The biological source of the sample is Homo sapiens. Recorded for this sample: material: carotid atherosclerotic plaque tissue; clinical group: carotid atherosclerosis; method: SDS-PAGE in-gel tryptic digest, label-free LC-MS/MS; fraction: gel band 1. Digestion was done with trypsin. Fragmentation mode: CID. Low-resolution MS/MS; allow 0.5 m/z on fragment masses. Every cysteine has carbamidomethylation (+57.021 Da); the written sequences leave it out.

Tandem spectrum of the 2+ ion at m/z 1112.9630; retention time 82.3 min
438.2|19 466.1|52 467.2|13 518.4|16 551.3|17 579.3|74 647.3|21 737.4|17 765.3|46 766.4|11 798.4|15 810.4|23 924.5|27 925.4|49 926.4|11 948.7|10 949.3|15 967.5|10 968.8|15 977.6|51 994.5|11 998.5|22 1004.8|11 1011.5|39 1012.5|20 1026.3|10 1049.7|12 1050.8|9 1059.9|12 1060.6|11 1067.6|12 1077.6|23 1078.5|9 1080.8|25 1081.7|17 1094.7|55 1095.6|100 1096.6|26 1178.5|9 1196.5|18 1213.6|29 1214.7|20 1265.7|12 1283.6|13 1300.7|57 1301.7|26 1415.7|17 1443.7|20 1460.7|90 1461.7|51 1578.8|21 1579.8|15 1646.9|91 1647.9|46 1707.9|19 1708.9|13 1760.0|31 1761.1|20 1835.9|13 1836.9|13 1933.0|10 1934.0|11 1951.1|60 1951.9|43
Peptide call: (+27.99)-QDGHLWCSTTSNYEQDQK - 90%
Theoretical neutral mass: 2223.9127 Da | Precursor error: -0.6 ppm | Intensity explained: 77% | Bonds covered: 14 of 17 | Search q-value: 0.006 | Source protein: Fibronectin (FN1, P02751) | Residues: 380-397 | Neutral mass: 2223.911 Da | Residues the ladder does not order: Q1-D2, Q17-K18
Matched peaks: b_9-H2O or y_9-NH3 = 1095.6, y_13 = 1646.9, y_12 = 1460.7, b_5 = 579.3, b_16 = 1951.1, y_11 = 1300.7, b_4 = 466.1, y_16++ = 977.6, y_12 iso1 = 1461.7, b_7 = 925.4, b_6 = 765.3, y_13 iso1 = 1647.9, b_16 iso1 = 1951.9, y_8 = 1011.5, y_14 = 1760.0, y_10 = 1213.6, y_7 = 924.5, y_6 = 810.4, b_13 = 1578.8, y_5 = 647.3, y_12-NH3 = 1443.7, y_14 iso1 = 1761.1, y_10 iso1 = 1214.7, a_4 = 438.2, b_14 = 1707.9, b_10-H2O or y_10-NH3 = 1196.5, b_12 = 1415.7, a_6 = 737.4, a_5 = 551.3, y_4 = 518.4, b_13 iso1 = 1579.8, y_15++ = 949.3, b_11-H2O or y_11-NH3 = 1283.6, b_15 iso1 = 1836.9, b_4 iso1 = 467.2, b_14 iso1 = 1708.9, b_15 = 1835.9, b_8-H2O or y_8-NH3 = 994.5, b_6 iso1 = 766.4, b_7 iso1 = 926.4